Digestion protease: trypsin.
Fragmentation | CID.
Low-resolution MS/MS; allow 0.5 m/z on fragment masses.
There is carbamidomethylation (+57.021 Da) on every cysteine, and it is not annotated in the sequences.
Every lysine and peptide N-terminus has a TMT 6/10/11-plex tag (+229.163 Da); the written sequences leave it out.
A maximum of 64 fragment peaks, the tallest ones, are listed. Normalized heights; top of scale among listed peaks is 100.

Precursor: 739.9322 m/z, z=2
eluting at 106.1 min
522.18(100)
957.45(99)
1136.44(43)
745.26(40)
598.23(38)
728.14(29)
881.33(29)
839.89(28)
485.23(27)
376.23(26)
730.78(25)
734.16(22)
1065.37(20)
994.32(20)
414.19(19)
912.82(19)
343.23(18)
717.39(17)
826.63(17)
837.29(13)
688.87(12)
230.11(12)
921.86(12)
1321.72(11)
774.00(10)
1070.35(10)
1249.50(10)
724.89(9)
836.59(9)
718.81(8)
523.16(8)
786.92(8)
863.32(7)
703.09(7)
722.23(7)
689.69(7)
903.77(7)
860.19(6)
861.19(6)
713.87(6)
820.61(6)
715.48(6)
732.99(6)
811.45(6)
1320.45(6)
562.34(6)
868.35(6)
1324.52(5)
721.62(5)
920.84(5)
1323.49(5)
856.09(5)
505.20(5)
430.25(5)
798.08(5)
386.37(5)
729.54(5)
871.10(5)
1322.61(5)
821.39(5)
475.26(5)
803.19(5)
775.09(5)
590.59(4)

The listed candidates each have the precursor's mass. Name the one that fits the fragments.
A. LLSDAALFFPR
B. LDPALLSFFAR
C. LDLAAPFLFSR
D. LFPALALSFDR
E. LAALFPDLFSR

LAALFPDLFSR, candidate E. How many b and y ions does each candidate match? 4 for A, 2 for B, 7 for C, 3 for D and 13 for E.

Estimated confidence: 99%
Marked peaks: 343.23 (b1) | 414.19 (b2) | 485.23 (b3) | 505.20 (y4-NH3) | 522.18 (y4) | 523.16 (y4 isotope) | 598.23 (b4) | 717.39 (a5) | 730.78 (p-H2O++) | 734.16 (y6) | 745.26 (b5) | 863.32 (y7-H2O) | 881.33 (y7) | 957.45 (b7) | 994.32 (y8) | 1065.37 (y9) | 1136.44 (y10)